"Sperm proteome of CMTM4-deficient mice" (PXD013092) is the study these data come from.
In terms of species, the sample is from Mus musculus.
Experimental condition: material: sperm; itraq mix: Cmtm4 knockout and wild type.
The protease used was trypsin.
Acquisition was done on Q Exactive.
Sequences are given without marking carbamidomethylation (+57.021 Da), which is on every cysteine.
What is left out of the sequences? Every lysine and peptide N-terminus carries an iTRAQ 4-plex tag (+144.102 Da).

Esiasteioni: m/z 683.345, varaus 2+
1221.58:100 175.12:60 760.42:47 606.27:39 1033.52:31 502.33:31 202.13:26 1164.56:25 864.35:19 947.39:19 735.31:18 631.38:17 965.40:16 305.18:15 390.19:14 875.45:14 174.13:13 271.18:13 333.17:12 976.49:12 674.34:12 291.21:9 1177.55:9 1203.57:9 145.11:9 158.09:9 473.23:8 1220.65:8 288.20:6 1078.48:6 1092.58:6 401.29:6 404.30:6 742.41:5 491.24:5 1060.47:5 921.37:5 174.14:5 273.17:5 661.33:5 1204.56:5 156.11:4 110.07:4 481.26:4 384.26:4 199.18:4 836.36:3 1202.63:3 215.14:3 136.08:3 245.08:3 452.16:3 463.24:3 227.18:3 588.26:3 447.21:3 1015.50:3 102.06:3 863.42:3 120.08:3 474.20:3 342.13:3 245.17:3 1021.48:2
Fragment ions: y1+ 175.12, y2+ 288.20, y3+ 401.29, y4+ 502.33, y5+ 631.38, y6+ 760.42, y7+ 875.45, y8+ 976.49, y9+ 1033.52, y10+ 1164.56, b1+ 202.13, b2+ 333.17, b3+ 390.19, b4+ 491.24, b5+ 606.27, b6+ 735.31, b7+ 864.35, b8+ 965.40, b9+ 1078.48, y1-NH3+ 158.09, y2-NH3+ 271.18, y3-NH3+ 384.26, y6-H2O+ 742.41, y9-H2O+ 1015.50, b4-H2O+ 473.23, b5-H2O+ 588.26, b8-H2O+ 947.39, b9-H2O+ 1060.47, a1+ 174.13, a2+ 305.18, a4+ 463.24, a7+ 836.36, p-H2O++ 674.34, int. LI-CO 199.18, int. TL 215.14, int. LI 227.18, int. DE 245.08, Imm-E 102.06, whole tag 145.11
Plausible peptides:
1. GMGTDEETLIR (almost certain)
Mods: only the fixed ones
Matched intensity: 72%
Backbone bonds with an ion: 10 of 10
Protein match: Annexin A13 (Anxa13, Q99JG3)
Protein positions: 261-271
Precursor neutral mass: 1364.675 Da